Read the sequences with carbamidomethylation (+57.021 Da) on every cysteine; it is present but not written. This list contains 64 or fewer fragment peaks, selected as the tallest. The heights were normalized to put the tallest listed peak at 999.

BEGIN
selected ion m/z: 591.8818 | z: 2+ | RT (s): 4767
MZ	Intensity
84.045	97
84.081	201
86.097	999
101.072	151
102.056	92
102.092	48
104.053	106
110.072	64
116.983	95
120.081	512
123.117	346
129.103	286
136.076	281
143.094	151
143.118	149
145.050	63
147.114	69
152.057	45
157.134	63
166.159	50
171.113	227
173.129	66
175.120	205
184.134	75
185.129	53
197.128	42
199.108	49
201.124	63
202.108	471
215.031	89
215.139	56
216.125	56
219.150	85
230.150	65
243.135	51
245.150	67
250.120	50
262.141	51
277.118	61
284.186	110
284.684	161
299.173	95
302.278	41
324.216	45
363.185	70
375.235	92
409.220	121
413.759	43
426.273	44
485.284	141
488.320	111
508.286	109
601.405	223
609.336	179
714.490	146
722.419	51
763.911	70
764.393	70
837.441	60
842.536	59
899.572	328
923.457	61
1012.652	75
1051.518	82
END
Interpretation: VAIGQIIISIR
ID confidence: 0.99
Modified residues: none | Mass error: -0.5 ppm | Explained intensity: 35% | Bond coverage: 8 of 10 | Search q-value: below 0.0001 | Protein match: Uncharacterized protein (Esi_0148_0063, D8LFF2) | Protein positions: 129-139 | Precursor neutral mass: 1181.749 Da | Residues the ladder does not order: V1-A2, S9-I10
Peak labels: 175.120 is y1 | 375.235 is y3 | 488.320 is y4 | 601.405 is y5 | 714.490 is y6 | 842.536 is y7 | 899.572 is y8 | 1012.652 is y9 | 171.113 is b2 | 143.118 is a2 | 299.173 is int(IGQ) | 84.045 is imm. Q-17 | 86.097 is imm. L/I | 101.072 is imm. Q

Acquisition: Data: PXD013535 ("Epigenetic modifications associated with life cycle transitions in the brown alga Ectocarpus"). The biological source of the sample is Ectocarpus siliculosus. Conditions of this sample: strain: Ec32; material: histones from isolated nuclei; extract: acid-extracted histones, SDS-PAGE gel band, protease digest. Digest: trypsin. Tandem mass spectra were obtained on Q Exactive HF-X by means of HCD fragmentation.